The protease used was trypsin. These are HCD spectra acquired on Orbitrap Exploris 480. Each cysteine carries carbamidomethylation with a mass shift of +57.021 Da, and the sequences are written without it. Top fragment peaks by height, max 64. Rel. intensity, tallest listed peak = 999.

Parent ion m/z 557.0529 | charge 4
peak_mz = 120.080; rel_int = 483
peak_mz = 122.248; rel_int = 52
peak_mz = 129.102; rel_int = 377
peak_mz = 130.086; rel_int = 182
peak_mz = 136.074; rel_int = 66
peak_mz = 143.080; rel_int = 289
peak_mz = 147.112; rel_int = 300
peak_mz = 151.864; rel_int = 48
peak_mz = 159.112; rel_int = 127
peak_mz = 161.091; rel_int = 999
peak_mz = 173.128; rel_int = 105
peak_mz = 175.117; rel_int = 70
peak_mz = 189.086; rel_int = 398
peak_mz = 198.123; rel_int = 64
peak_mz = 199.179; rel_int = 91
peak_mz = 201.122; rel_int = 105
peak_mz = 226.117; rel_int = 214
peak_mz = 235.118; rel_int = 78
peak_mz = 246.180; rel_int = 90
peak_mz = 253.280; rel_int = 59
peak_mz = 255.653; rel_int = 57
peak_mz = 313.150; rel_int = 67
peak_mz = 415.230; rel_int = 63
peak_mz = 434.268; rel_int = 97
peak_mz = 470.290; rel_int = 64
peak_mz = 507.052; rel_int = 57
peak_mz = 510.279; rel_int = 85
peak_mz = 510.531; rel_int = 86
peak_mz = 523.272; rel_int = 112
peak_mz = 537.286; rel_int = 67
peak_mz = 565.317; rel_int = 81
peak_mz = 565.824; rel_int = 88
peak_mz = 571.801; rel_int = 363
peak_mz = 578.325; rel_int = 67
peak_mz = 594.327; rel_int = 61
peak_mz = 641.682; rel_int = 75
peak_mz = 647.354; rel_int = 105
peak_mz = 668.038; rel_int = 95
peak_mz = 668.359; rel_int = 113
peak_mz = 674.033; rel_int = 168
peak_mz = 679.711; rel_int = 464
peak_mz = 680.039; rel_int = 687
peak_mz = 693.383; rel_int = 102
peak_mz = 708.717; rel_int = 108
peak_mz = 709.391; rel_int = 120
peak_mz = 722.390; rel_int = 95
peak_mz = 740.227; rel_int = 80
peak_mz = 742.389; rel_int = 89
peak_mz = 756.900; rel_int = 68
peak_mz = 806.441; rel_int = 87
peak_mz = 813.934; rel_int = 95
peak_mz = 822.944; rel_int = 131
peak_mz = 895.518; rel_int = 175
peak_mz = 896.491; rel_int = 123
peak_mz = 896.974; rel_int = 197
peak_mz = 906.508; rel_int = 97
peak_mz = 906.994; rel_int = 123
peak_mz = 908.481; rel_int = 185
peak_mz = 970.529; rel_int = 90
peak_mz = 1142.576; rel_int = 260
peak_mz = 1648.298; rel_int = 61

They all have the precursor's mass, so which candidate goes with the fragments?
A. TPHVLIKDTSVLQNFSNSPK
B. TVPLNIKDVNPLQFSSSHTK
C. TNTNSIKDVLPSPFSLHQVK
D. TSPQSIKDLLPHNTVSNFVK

Result: D, TSPQSIKDLLPHNTVSNFVK.

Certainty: 99%
Peaks accounted for: 147.112 -> y(1) | 246.180 -> y(2) | 594.327 -> y(5) | 693.383 -> y(6) | 908.481 -> y(8) | 523.272 -> y(9)^2 | 1142.576 -> y(10) | 571.801 -> y(10)^2 | 742.389 -> y(13)^2 | 806.441 -> y(14)^2 | 906.508 -> y(16)^2 | 647.354 -> y(17)^3 | 679.711 -> y(18)^3 | 708.717 -> y(19)^3 | 189.086 -> b(2) | 970.529 -> b(9) | 129.102 -> y(1)-H2O | 130.086 -> y(1)-NH3 | 161.091 -> a(2) | 173.128 -> SI-CO internal | 198.123 -> PQ-CO internal | 201.122 -> SI internal | 226.117 -> PQ internal | 235.118 -> PH internal | 313.150 -> SPQ internal | 120.080 -> imm F | 680.039 -> y(18)^3 13C